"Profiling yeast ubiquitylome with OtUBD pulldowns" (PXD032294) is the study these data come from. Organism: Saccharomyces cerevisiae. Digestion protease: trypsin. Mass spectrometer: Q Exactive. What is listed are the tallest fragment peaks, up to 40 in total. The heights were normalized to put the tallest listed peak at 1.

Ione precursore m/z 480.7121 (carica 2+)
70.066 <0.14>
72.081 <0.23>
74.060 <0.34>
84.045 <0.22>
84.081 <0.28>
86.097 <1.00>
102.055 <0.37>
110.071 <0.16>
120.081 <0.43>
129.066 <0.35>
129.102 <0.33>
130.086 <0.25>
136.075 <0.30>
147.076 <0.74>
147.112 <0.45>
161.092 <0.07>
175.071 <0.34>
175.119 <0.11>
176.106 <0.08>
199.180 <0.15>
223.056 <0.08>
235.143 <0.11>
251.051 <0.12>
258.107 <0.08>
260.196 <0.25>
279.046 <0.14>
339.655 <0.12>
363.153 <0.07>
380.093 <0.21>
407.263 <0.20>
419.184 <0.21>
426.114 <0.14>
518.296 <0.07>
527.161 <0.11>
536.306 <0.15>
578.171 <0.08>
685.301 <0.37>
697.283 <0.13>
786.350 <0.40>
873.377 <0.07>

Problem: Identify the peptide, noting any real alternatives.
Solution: {"SSTC(mmts)EFLK": 0.99}

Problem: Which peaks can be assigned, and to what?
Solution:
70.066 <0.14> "n/a"
72.081 <0.23> "n/a"
74.060 <0.34> "imm(T)"
84.045 <0.22> "imm(E-H2O)"
84.081 <0.28> "imm(K-NH3)"
86.097 <1.00> "imm(L/I)"
102.055 <0.37> "imm(E)"
110.071 <0.16> "n/a"
120.081 <0.43> "imm(F)"
129.066 <0.35> "n/a"
129.102 <0.33> "y1-H2O"
130.086 <0.25> "y1-NH3"
136.075 <0.30> "n/a"
147.076 <0.74> "a2"
147.112 <0.45> "y1"
161.092 <0.07> "n/a"
175.071 <0.34> "b2"
175.119 <0.11> "n/a"
176.106 <0.08> "n/a"
199.180 <0.15> "n/a"
223.056 <0.08> "TC(mmts)-CO internal"
235.143 <0.11> "n/a"
251.051 <0.12> "TC(mmts) internal"
258.107 <0.08> "b3-H2O"
260.196 <0.25> "y2"
279.046 <0.14> "C(mmts)E internal"
339.655 <0.12> "n/a"
363.153 <0.07> "n/a"
380.093 <0.21> "TC(mmts)E internal"
407.263 <0.20> "y3"
419.184 <0.21> "n/a"
426.114 <0.14> "C(mmts)EF internal"
518.296 <0.07> "y4-H2O"
527.161 <0.11> "TC(mmts)EF internal"
536.306 <0.15> "y4"
578.171 <0.08> "n/a"
685.301 <0.37> "y5"
697.283 <0.13> "n/a"
786.350 <0.40> "y6"
873.377 <0.07> "y7"

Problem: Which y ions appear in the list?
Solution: y1, y2, y3, y4, y5, y6 and y7.

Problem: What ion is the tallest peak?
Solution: That peak, m/z 86.097, is imm(L/I): the immonium ion of leucine or isoleucine.

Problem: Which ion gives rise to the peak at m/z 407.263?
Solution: You are looking at y3 at m/z 407.263, which corresponds to the last 3 residues (FLK), charge 1+.

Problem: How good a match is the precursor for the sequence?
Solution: The computed m/z is 480.7119; the error is therefore +0.4 ppm.